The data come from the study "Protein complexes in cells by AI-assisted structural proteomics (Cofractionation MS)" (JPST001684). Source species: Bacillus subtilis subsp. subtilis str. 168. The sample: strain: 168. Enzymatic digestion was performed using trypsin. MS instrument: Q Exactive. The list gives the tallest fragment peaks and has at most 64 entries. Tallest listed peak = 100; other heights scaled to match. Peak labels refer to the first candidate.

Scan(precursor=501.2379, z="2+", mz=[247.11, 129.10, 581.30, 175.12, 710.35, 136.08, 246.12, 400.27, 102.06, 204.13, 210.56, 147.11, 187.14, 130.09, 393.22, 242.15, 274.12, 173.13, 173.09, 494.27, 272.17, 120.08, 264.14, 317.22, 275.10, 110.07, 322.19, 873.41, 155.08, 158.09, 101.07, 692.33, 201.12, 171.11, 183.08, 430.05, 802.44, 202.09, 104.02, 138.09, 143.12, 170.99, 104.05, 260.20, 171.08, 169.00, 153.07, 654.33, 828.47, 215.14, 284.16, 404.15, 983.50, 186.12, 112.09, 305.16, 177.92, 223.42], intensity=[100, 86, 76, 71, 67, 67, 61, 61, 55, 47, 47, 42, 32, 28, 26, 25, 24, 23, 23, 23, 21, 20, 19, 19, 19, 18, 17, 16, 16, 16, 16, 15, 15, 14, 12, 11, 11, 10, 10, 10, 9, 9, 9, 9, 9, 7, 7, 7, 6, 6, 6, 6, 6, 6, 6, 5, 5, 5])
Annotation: a1 101.07 | immonium E 102.06 | immonium R-NH3 112.09 | immonium F 120.08 | immonium Y 136.08 | y1-NH3 158.09 | y1 175.12 | a2 264.14 | b2-H2O 274.12 | b2-NH3 275.10 | y2-NH3 305.16 | y2 322.19 | y3 393.22 | b3-NH3 404.15 | y4 494.27 | y5 581.30 | y6-H2O 692.33 | y6 710.35 | y7 873.41
Hits:
#1 QYESTAFR (99%)
Modifications: none
Elemental formula: C44H64N12O15
Precursor error: -0.2 ppm
Share of listed intensity explained: 40%
Cleavages seen: 7 of 7
Protein: ATP-dependent helicase/nuclease subunit A (addA, P23478)
Protein positions: 749-756
Precursor neutral mass: 1000.461 Da
Residues the ladder does not order: none